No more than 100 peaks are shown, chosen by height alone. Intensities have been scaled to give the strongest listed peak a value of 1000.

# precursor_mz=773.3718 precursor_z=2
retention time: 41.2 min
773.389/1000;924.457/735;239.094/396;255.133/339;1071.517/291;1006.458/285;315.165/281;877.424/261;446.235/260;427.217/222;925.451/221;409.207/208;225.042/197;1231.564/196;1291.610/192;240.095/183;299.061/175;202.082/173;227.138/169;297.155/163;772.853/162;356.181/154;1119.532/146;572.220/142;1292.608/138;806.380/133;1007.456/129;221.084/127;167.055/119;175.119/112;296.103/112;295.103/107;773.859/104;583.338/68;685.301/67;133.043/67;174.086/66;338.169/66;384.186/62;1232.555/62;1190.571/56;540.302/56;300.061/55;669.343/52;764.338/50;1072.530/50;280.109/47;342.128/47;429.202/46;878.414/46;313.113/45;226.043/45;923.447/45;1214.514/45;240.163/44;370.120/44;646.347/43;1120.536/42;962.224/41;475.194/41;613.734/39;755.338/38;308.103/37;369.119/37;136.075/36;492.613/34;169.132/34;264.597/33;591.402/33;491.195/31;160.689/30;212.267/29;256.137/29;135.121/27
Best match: NSLC[Carbamidomethyl]FPEDTEISK[Label:13C(6)]
Match probability: 0.90
Close rivals: none
Modified residues: carbamidomethylation on C4 and a heavy SILAC label on K13 | Formula: C59[13C]6H102N16O25S | Mass error: +10.8 ppm | From protein: Rho-associated protein kinase 2 (Rock2, P70336) | Organism: Mus musculus | Measured neutral mass: 1544.729 Da | Order not fixed by the main ion series: N1-S2, P6-D8, T9-I11, S12-K13
Assigned peaks: 133.04 [immonium C(cam)]; 135.12 [y1-H2O]; 174.09 [a2]; 202.08 [b2]; 240.16 [y2]; 297.16 [b3-H2O]; 315.17 [b3]; 342.13 [int PED]; 475.19 [b4]; 572.22 [int PEDTE]; 583.34 [y5]; 685.30 [int PEDTEI]; 924.46 [y8]; 1071.52 [y9]; 1072.53 [y9 iso1]; 1214.51 [y10-NH3]; 1231.56 [y10]

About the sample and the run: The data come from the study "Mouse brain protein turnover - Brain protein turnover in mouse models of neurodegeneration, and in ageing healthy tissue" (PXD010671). The sample was obtained from Mus musculus. The sample: medium: heavy lysine (13C6-lysine) diet. The protease here was trypsin. For these measurements the instrument was Q Exactive and fragmentation was done by HCD.